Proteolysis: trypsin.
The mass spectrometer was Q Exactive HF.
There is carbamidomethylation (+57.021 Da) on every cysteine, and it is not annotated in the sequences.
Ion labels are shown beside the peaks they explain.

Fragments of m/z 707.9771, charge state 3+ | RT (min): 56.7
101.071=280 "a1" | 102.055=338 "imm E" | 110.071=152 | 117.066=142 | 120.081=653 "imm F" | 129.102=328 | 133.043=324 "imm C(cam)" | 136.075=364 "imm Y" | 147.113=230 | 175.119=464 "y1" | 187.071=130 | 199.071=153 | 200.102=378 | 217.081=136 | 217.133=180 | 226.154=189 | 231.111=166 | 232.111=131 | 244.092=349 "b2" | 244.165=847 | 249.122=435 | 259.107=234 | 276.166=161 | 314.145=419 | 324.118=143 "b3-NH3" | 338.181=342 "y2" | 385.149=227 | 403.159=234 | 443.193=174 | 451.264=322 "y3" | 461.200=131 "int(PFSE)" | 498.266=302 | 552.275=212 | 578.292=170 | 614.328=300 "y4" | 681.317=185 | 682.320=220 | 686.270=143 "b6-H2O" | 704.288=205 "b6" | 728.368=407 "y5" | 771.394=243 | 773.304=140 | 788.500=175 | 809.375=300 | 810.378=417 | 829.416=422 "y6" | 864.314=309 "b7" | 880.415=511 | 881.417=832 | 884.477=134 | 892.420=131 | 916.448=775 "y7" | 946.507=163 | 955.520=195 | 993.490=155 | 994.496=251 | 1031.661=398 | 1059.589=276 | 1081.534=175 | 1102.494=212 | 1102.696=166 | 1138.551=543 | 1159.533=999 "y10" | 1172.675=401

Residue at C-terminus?
Arginine, written R.

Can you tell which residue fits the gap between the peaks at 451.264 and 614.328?
The residue mass of tyrosine (Y) is 163.063, which matches the gap of 163.064.

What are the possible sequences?
QDPFSECVGGESTNYIYR [almost certain]